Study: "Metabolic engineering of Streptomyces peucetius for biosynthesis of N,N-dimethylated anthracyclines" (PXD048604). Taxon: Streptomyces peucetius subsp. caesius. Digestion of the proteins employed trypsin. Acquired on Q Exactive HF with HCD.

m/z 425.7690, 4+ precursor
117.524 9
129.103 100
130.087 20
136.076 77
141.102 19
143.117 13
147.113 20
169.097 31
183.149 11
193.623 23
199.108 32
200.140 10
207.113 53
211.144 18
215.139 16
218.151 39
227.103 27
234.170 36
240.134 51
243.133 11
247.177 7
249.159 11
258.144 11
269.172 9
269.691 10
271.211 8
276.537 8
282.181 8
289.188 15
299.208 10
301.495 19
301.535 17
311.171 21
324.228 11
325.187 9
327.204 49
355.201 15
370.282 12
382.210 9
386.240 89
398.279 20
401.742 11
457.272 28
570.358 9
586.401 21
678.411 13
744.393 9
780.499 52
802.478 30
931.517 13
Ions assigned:
m/z 129.103: y1-H2O
m/z 130.087: y1-NH3
m/z 147.113: y1
m/z 193.623: y4++
m/z 200.140: y2-H2O
m/z 211.144: b2-NH3
m/z 218.151: y2
m/z 240.134: internal APA
m/z 282.181: internal LPA
m/z 289.188: y3
m/z 299.208: internal KGL
m/z 311.171: internal APAA
m/z 324.228: internal PLL
m/z 355.201: internal PEK
m/z 370.282: a4
m/z 386.240: y4
m/z 398.279: b4
m/z 457.272: y5
m/z 570.358: y6
m/z 780.499: y8
Leading candidate: VKGLPAPEKPLLAPAAK (0.99)
Formula: C80H138N20O20
Intensity explained: 49%
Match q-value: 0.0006
Species: Streptomyces peucetius
Order not fixed by the main ion series: V1-L4, P5-K9, P10-L11